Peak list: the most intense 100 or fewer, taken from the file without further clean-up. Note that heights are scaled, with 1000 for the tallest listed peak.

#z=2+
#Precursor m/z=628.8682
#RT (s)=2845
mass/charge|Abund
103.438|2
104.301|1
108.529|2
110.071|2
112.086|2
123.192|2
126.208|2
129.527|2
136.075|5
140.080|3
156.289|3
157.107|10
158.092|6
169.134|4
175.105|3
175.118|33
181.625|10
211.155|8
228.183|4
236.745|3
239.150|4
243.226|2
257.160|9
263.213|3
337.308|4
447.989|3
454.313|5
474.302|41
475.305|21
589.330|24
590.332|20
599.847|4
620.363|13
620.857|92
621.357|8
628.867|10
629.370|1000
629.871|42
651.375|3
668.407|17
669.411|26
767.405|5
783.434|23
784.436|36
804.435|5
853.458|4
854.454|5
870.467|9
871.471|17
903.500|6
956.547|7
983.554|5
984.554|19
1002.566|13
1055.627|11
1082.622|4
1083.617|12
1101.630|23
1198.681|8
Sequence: RVVVVDDSIVR
Confidence in the match: 99%
Other candidates: none close
Modifications: none | Precursor mass error: -2.4 ppm | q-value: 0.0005 | Measured neutral mass: 1255.722 Da
Peak assignments:
175.118 → y1
474.302 → y4
589.330 → y5
454.313 → b4
668.407 → b6
783.434 → b7
870.467 → b8
983.554 → b9
1082.622 → b10
157.107 → y1-H2O
158.092 → y1-NH3
257.160 → y2-NH3
239.150 → b2-NH3
651.375 → b6-NH3
228.183 → a2
628.867 → precursor^2+
112.086 → imm. R-NH3
475.305 → y4 M+1

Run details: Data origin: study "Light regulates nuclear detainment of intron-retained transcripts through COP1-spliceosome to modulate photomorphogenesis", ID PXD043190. Sample organism: Arabidopsis thaliana. Sample details: genotype: DCS3 overexpression (HA tag); treatment: immunoprecipitation bait DCS3 (HA tag). Proteins were proteolysed with trypsin. Fragmentation was carried out by HCD, with Orbitrap Fusion as the instrument.